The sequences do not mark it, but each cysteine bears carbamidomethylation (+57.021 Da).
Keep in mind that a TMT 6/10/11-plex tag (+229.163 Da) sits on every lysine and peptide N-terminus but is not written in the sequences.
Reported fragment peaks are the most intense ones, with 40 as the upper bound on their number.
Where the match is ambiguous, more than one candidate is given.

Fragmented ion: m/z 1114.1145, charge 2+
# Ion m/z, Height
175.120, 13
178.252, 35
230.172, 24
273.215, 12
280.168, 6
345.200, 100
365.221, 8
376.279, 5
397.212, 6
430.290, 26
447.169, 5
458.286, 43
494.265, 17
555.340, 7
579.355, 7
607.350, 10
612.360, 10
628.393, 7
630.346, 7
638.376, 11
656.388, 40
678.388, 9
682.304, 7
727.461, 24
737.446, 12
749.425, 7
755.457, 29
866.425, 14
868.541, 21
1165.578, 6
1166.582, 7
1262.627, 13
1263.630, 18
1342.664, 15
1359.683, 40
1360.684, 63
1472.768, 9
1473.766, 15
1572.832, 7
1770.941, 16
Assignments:
mz,ion
175.12,y1
230.17,intact tag
345.20,b1
365.22,int LPPG
397.21,int PGLE
430.29,a2
447.17,y3-NH3
458.29,b2
494.27,int PPGLE
555.34,b3
607.35,int PPGLEI
628.39,a4
638.38,b4-H2O
656.39,b4
682.30,y5
727.46,a5
737.45,b5-H2O
755.46,b5
866.43,y7
868.54,b6
1165.58,y10
1166.58,y10 M+1
1262.63,y11
1263.63,y11 M+1
1342.66,y12-NH3
1359.68,y12
1360.68,y12 M+1
1472.77,y13
1473.77,y13 M+1
Best hit: DLPTVLPPGLEIAAFCER
Reliability: firm
Next best: none close
Error: +10.0 ppm; Matched intensity: 84%; Bonds covered: 11 of 17; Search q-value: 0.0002; From protein: Porphobilinogen deaminase (hemC, B8G2M2); Position in protein: 82-99; Protein's organism: Desulfitobacterium hafniense; Neutral mass: 2226.214 Da; Order taken from the database: G9-E11, I12-A13, A14-E17

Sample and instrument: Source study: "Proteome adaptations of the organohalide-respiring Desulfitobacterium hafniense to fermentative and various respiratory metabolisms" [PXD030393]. Sample species: Desulfitobacterium hafniense DCB-2. Cell pellets sonicated, SDS-solubilised, FASP digestion with Lys-C/trypsin, TMT10plex labelling, pooled, OFF-Gel fractionation into 12 fractions; nano RP C18 LC on Orbitrap Fusion Lumos, top-speed DDA with HCD. The sample: strain: DCB-2; material: cells; extract: OFF-Gel peptide fraction; fraction: 01. Digested with trypsin. The mass spectrometer used was Orbitrap Fusion Lumos, with HCD as the fragmentation method.